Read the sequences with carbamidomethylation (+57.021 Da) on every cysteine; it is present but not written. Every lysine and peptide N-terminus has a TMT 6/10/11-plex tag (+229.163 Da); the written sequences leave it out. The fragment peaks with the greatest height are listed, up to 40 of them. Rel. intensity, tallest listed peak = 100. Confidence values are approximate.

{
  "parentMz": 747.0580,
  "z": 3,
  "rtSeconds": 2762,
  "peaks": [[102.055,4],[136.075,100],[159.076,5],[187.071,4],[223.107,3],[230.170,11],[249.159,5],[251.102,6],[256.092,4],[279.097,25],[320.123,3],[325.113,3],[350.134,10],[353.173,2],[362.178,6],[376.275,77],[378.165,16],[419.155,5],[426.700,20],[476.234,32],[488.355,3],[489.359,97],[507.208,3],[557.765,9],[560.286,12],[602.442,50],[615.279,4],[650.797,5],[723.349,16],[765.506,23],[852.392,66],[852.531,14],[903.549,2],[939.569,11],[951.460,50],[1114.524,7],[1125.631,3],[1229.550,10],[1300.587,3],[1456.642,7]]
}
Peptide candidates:
  DNTYEVYDASSYILK [firm]
Mods: only the fixed ones
Elemental formula: C96[13C]8H157N19[15N]2O33
Calculated monoisotopic mass: 2238.1462 Da
Error: +2.7 ppm
Intensity explained: 86%
Bonds covered: 12 of 14
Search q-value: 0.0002
Precursor neutral mass: 2238.152 Da
Peak annotations: 102.055 imm(E), 136.075 imm(Y), 159.076 internal-AS, 187.071 internal-DA, 223.107 internal-SY-CO, 230.170 intact tag, 251.102 internal-SY, 279.097 internal-YD, 350.134 internal-YDA, 376.275 y1, 378.165 internal-VYD, 489.359 y2, 507.208 internal-EVYD, 560.286 b3, 602.442 y3, 723.349 b4, 765.506 y4, 852.392 b5, 852.531 y5, 939.569 y6, 951.460 b6, 1114.524 b7, 1125.631 y8, 1229.550 b8, 1300.587 b9, 1456.642 b11-H2O

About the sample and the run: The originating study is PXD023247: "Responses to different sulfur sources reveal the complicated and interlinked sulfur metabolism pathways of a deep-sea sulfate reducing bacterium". The sample derives from Oceanidesulfovibrio marinus. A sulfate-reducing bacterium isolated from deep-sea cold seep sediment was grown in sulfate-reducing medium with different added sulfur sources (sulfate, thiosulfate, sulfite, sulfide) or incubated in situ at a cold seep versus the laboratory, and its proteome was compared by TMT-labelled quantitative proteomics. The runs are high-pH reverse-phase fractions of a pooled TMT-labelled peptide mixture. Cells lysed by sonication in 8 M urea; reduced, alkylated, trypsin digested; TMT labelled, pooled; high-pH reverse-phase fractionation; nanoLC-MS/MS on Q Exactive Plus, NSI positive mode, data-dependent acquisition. Sample conditions: run type: fraction series; strain: CS1; material: cells. Protease: trypsin. Mass spectrometer: Q Exactive Plus. Fragmentation method: HCD.